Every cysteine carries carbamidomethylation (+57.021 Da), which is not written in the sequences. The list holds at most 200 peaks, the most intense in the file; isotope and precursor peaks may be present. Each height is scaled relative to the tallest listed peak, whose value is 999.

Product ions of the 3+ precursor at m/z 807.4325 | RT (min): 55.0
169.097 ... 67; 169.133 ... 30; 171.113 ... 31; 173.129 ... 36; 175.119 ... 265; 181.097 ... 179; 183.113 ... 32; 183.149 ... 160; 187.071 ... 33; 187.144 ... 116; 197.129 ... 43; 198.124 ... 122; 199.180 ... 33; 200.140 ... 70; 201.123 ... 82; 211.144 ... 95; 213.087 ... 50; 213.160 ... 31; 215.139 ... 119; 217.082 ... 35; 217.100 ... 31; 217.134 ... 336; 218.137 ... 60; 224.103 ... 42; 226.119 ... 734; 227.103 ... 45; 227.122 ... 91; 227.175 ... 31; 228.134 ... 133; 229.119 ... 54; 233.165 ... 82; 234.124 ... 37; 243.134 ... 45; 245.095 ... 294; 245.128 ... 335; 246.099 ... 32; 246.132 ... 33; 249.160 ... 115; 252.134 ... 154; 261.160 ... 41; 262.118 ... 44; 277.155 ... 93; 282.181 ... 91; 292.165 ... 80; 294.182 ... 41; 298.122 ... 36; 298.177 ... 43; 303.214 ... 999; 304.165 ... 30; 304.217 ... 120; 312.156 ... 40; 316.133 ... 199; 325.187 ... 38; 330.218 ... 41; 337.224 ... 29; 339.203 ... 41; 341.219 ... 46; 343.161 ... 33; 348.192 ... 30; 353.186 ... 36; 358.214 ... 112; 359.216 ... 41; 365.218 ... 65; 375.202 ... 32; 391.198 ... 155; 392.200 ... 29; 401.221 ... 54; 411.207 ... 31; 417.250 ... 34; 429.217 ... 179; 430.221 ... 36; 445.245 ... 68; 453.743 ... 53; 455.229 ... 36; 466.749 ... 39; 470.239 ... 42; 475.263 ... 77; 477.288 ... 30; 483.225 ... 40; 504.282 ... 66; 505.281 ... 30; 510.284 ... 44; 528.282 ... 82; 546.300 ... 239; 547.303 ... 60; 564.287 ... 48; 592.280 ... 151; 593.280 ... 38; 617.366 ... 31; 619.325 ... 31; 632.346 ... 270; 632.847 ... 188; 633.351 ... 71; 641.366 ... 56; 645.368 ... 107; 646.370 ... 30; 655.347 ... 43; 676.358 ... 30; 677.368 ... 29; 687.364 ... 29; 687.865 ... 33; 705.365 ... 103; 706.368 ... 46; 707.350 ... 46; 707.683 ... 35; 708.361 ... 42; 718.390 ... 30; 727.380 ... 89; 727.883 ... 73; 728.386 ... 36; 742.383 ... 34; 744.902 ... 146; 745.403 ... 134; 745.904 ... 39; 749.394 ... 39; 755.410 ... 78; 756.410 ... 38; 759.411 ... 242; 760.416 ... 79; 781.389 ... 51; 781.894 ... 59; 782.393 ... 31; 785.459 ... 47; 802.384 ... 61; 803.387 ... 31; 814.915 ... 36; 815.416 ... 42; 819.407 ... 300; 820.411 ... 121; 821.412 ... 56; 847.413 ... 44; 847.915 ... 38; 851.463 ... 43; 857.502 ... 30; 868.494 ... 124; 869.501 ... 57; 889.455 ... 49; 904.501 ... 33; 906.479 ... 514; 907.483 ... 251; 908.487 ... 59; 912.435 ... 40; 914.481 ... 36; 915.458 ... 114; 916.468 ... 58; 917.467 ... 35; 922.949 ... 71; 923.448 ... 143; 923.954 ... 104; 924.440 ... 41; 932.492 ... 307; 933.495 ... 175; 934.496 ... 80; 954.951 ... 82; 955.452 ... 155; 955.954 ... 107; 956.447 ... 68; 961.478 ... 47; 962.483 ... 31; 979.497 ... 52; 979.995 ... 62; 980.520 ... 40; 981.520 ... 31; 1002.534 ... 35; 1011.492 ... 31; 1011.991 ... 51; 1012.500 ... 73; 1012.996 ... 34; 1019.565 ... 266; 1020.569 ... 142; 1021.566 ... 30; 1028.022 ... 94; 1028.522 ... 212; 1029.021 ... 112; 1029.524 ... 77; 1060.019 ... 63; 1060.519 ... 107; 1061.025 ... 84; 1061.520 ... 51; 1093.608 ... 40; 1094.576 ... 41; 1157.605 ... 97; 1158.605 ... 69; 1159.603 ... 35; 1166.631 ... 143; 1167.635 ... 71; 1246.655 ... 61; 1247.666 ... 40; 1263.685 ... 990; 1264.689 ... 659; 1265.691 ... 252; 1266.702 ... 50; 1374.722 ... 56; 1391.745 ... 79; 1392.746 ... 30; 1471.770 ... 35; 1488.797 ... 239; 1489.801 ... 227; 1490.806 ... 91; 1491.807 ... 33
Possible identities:
1. M(ox)PALYLNLPQPFIFNVAGDKR, probability 99%
Modified residues: oxidation on M1; Monoisotopic mass: 2419.2722 Da; Precursor mass error: +1.4 ppm; Intensity explained: 77%; Backbone bonds with an ion: 18 of 20; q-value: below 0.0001; Protein: Flagellar protein FliL (fliL, B6EJD2); Protein positions: 56-76; Measured neutral mass: 2419.276 Da
Marked peaks:
169.097	internal-PA
171.113	internal-VA
175.119	y1
181.097	b2-CH4SO
183.149	internal-LP-CO
198.124	internal-PQ-CO
200.140	internal-LN-CO
211.144	internal-LP
217.100	a2
217.134	internal-PF-CO
218.137	internal-PF-CO 13C
226.119	internal-PQ
227.122	internal-PQ 13C
228.134	internal-LN
233.165	internal-FI-CO
234.124	internal-FN-CO
245.095	b2
245.128	internal-PF
246.099	b2 13C
246.132	internal-PF 13C
249.160	internal-LY-CO
252.134	b3-CH4SO
261.160	internal-FI
262.118	internal-FN
277.155	internal-LY
282.181	internal-PAL
298.122	b3-H2O
303.214	y2
304.217	y2 13C
316.133	b3
325.187	internal-NLP
339.203	internal-LPQ
341.219	internal-LNL
343.161	internal-VAGD
348.192	internal-ALY
358.214	internal-PFI
359.216	internal-PFI 13C
365.218	b4-CH4SO
375.202	internal-IFN
391.198	internal-YLN
392.200	internal-YLN 13C
401.221	a4
411.207	b4-H2O
429.217	b4
430.221	b4 13C
445.245	internal-PALY
453.743	y8^2+
470.239	internal-PQPF
475.263	y4
504.282	internal-LYLN
505.281	internal-PFIF
510.284	y9^2+
528.282	b5-CH4SO
546.300	y5
547.303	y5 13C
564.287	a5
592.280	b5
593.280	b5 13C
619.325	internal-PFIFN
632.346	y11^2+
632.847	y11^2+ 13C
633.351	y11^2+ 13C2
641.366	b6-CH4SO
645.368	y6
646.370	y6 13C
677.368	a6
687.865	y12-NH3^2+
705.365	b6
706.368	b6 13C
718.390	internal-PFIFNV
742.383	y7-NH3
744.902	y13^2+
745.403	y13^2+ 13C
745.904	y13^2+ 13C2
755.410	b7-CH4SO
756.410	b7-CH4SO 13C
759.411	y7
760.416	y7 13C
802.384	b7-NH3
803.387	b7-NH3 13C
819.407	b7
820.411	b7 13C
821.412	b7 13C2
868.494	b8-CH4SO
869.501	b8-CH4SO 13C
889.455	y8-NH3
904.501	a8
906.479	y8
907.483	y8 13C
908.487	y8 13C2
914.481	b8-H2O
915.458	b8-NH3
916.468	b8-NH3 13C
917.467	b8-NH3 13C2
932.492	b8
933.495	b8 13C
934.496	b8 13C2
1002.534	y9-NH3
1019.565	y9
1020.569	y9 13C
1021.566	y9 13C2
1093.608	b10-CH4SO
1157.605	b10
1158.605	b10 13C
1159.603	b10 13C2
1166.631	y10
1167.635	y10 13C
1246.655	y11-NH3
1247.666	y11-NH3 13C
1263.685	y11
1264.689	y11 13C
1265.691	y11 13C2
1266.702	y11 13C3
1374.722	y12-NH3
1391.745	y12
1392.746	y12 13C
1471.770	y13-NH3
1488.797	y13
1489.801	y13 13C
1490.806	y13 13C2
1491.807	y13 13C3

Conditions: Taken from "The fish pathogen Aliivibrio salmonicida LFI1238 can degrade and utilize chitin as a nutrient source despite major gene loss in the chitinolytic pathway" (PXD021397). Taxon: Aliivibrio salmonicida LFI1238. Recorded for this sample: strain: LFI1238; medium: minimal medium with 1% beta-chitin as sole carbon source; time: mid-exponential phase. Proteolytic enzyme: trypsin. The instrument in this experiment was Q Exactive; ions were fragmented by HCD.